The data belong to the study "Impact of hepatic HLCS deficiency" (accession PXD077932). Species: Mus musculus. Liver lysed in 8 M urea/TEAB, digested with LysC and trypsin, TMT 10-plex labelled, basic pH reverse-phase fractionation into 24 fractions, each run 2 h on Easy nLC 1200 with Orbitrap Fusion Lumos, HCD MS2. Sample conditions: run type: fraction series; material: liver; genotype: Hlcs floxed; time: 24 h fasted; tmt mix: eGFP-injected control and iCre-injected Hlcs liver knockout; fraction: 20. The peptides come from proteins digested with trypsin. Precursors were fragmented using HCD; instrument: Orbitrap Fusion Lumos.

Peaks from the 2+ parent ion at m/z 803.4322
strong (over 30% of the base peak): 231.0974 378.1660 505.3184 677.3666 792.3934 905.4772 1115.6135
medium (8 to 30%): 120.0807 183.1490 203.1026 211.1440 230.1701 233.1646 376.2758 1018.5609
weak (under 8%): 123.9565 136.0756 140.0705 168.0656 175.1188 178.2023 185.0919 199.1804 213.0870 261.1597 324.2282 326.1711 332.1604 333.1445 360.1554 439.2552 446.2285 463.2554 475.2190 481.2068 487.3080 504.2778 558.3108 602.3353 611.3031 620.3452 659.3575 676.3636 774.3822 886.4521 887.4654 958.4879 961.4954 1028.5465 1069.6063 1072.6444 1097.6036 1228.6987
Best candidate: TEFIPLLDGDEK[+229.1629]
P(correct): 99%
Modifications: a TMT 6/10/11-plex tag on K12; Explained intensity: 93%; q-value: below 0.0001; Source protein: Microtubule-associated protein 4 (Map4, P27546); Location: 45-56; Precursor neutral mass: 1604.850 Da; Order not shown by the fragments: T1-E2
Peak assignments:
- 231.0974: b_2
- 1115.6135: y_8
- 677.3666: y_4
- 792.3934: y_5
- 905.4772: y_6
- 505.3184: y_2
- 378.1660: b_3
- 203.1026: a_2
- 376.2758: y_1
- 183.1490: internal IP-CO
- 120.0807: Imm-F
- 211.1440: internal IP
- 230.1701: intact tag
- 1018.5609: y_7
- 233.1646: internal FI-CO
- 1097.6036: y_8-H2O
- 620.3452: y_3
- 558.3108: y_8++
- 439.2552: internal PLLD
- 324.2282: internal IPL
- 487.3080: y_2-H2O
- 360.1554: b_3-H2O
- 611.3031: internal PLLDGD
- 887.4654: y_6-H2O
- 1228.6987: y_9
- 774.3822: y_5-H2O
- 261.1597: internal FI
- 602.3353: y_3-H2O
- 659.3575: y_4-H2O
- 213.0870: b_2-H2O